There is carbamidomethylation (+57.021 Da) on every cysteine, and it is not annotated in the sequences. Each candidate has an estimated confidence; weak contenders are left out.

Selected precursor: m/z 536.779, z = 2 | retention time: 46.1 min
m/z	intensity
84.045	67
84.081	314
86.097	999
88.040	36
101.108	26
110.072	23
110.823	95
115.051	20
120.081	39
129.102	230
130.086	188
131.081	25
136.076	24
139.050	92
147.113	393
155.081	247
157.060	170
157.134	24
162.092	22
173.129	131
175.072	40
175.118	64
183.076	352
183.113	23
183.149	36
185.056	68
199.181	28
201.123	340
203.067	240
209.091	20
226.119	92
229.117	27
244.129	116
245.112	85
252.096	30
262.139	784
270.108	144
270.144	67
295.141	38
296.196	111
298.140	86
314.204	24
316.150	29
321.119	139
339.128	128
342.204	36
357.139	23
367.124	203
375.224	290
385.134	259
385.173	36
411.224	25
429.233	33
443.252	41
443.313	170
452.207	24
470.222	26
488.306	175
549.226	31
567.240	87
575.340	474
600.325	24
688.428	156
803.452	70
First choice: [Gln->pyro-Glu]-QASDLSLIDK
Assignment confidence: high
Formula: C46H77N11O18
Calculated monoisotopic mass: 1071.5448 Da
Matched intensity: 80%
Cleavages seen: 8 of 9
Protein: Transcription initiation factor TFIID subunit 5 (TAF5, Q15542)
Residues: 509-518
Taxon: Homo sapiens
Residues whose order the peaks leave open: Q1-A2
Peak assignments:
L/I immonium 86.097
y2 262.139
y5 575.340
y1 147.113
b2 183.076
int(LS) 201.123
K-NH3 immonium 84.081
y3 375.224
b4 385.134
a2 155.081
int(SD) 203.067
y1-H2O 129.102
b4-H2O 367.124
y1-NH3 130.086
y4 488.306
y6 688.428
b3 270.108
int(LS-CO) 173.129
y2-H2O 244.129
b6-H2O 567.240
int(SDL-H2O) 298.140
y2-NH3 245.112
y7 803.452
int(SD-H2O) 185.056
a1 84.045
int(SD-CO) 175.072
D immonium 88.040
int(LID) 342.204
int(DLSL) 429.233
b3-H2O 252.096
int(SDL) 316.150
int(DL) 229.117
K immonium 101.108
a4 357.139
int(LS-H2O) 183.113

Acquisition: Biological source: Homo sapiens. Protein digestion was performed with trypsin. Measured on Q Exactive (HCD).